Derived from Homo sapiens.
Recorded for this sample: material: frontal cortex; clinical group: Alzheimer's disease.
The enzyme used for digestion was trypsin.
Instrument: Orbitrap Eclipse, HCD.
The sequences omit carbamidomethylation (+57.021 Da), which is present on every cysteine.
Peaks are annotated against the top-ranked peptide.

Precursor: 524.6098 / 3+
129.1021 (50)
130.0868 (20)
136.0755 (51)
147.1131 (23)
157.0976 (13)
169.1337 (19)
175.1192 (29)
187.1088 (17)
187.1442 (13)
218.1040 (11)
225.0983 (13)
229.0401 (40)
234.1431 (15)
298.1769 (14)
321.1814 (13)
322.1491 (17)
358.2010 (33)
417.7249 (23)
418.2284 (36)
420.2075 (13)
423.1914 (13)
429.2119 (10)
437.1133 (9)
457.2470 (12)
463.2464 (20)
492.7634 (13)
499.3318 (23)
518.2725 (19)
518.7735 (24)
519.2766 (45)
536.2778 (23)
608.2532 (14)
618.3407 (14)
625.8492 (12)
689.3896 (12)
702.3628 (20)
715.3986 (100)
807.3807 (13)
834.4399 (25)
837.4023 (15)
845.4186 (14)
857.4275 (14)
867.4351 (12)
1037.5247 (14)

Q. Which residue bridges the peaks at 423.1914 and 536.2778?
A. Delta = 113.0864; match: leucine or isoleucine (L/I) (residue mass 113.0841).

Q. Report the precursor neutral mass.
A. 1570.808 Da, which is the difference m/z − 1.00728 multiplied by 3.

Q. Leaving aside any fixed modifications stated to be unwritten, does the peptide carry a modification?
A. No, nothing to report.

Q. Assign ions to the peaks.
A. y1 (147.11); y2 (234.14); y3 (321.18); y4 (418.23); y5 (519.28); y6 (618.34); y7 (715.40); y7^2 (358.20); y10^2 (518.77); y12^2 (625.85); y13^3 (463.25); b3 (322.15); b4 (423.19); b5 (536.28); b8 (857.43); b8^2 (429.21); y1-18 (129.10); y1-17 (130.09); y8-18 (834.44); y8-18^2 (417.72); b5-18 (518.27); b7-18 (702.36); b8-18^2 (420.21); a2 (157.10); internal SH (225.10); internal LPS (298.18)

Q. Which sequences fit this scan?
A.
#1 PSHTLPSHPVTPSSK, probability 99%